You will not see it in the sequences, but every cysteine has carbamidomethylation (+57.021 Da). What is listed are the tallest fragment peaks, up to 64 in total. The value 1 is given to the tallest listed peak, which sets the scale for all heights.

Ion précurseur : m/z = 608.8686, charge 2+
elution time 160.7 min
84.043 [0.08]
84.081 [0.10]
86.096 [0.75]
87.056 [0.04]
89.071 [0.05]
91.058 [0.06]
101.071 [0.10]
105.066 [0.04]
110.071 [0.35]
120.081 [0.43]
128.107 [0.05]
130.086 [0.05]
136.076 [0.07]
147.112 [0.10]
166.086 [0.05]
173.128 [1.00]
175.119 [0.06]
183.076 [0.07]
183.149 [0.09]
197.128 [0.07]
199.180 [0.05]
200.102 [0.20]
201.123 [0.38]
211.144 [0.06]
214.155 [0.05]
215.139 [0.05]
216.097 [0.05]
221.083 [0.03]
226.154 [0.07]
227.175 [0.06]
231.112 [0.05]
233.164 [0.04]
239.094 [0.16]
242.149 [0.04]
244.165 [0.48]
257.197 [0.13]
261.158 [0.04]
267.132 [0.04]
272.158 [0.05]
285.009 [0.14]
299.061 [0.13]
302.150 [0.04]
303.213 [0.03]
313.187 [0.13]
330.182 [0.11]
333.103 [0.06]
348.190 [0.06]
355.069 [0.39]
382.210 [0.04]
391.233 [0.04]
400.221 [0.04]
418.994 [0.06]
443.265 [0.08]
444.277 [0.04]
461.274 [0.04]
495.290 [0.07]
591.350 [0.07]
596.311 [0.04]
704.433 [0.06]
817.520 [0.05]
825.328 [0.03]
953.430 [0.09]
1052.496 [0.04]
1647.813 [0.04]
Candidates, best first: {"SIAQLIFSIPK": 0.99}
Molecular formula: C58H97N13O15
Theoretical neutral mass: 1215.7227 Da
Precursor mass error: -0.1 ppm
Backbone bonds with an ion: 8 of 10
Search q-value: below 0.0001
Source protein: Eukaryotic translation initiation factor 3 subunit 5 (M67 family) (A0A3Q0KI52)
Measured neutral mass: 1215.723 Da
Residues the ladder does not order: S1-I2, S8-I9
Marked peaks: 147.112 is y1+ +K | 244.165 is y2+ +P | 444.277 is y4+ +SI | 591.350 is y5+ +F | 704.433 is y6+ +I | 817.520 is y7+ +L | 201.123 is b2+ +SI | 272.158 is b3+ +A | 400.221 is b4+ +Q | 130.086 is y1-NH3+ | 226.154 is y2-H2O+ | 382.210 is b4-H2O+ | 495.290 is b5-H2O+ | 173.128 is a2+ | 183.149 is internal IP-CO | 199.180 is internal LI-CO | 200.102 is internal AQ | 211.144 is internal IP | 214.155 is internal QL-CO | 227.175 is internal LI | 233.164 is internal IF-CO | 242.149 is internal QL | 261.158 is internal IF | 313.187 is internal IAQ | 330.182 is internal IFS-H2O | 348.190 is internal IFS | 461.274 is internal LIFS | 84.043 is immonium Q-NH3 | 84.081 is immonium K-NH3 | 86.096 is immonium L/I | 101.071 is immonium Q | 120.081 is immonium F

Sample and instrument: Species sampled: Schistosoma mansoni. The sample: material: male posterior third (back end); time: adult, 45 days after mouse infection; sex: male. Digested with trypsin.